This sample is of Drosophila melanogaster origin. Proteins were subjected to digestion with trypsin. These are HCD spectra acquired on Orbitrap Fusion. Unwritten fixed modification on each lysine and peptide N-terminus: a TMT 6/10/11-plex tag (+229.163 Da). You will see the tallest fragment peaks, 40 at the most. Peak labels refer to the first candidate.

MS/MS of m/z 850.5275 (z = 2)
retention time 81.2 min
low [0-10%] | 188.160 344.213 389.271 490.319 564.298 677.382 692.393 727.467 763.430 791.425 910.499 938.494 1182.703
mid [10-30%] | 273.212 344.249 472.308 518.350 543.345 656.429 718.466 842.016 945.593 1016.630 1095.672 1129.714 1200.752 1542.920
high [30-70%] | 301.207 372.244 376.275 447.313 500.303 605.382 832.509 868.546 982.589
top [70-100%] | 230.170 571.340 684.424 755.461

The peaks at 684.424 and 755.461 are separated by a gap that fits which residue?
Delta = 71.037; match: alanine (A) (residue mass 71.037).

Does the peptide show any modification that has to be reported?
No, nothing to report.

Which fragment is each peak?
* 230.170 = whole tag
* 273.212 = a1
* 301.207 = b1
* 344.249 = a2
* 372.244 = b2
* 376.275 = y1
* 447.313 = y2
* 472.308 = a3
* 500.303 = b3
* 518.350 = y3
* 543.345 = a4
* 571.340 = b4
* 605.382 = y4
* 656.429 = a5
* 684.424 = b5
* 718.466 = y5
* 727.467 = a6
* 755.461 = b6
* 832.509 = y6
* 842.016 = precursor-17(2+)
* 868.546 = b7
* 945.593 = y7
* 982.589 = b8
* 1016.630 = y8
* 1095.672 = b9
* 1129.714 = y9
* 1182.703 = b10
* 1200.752 = y10

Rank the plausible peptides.
AAQALAINISAAK - secure, 99%

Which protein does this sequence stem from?
Chaperonin containing TCP1 subunit 6 (CCT6, Q9VXQ5), residues 16 to 28.

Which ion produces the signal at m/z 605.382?
The ion y4 gives the peak at m/z 605.382; it corresponds to the last 4 residues (SAAK), charge 1+.

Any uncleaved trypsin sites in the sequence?
None were missed.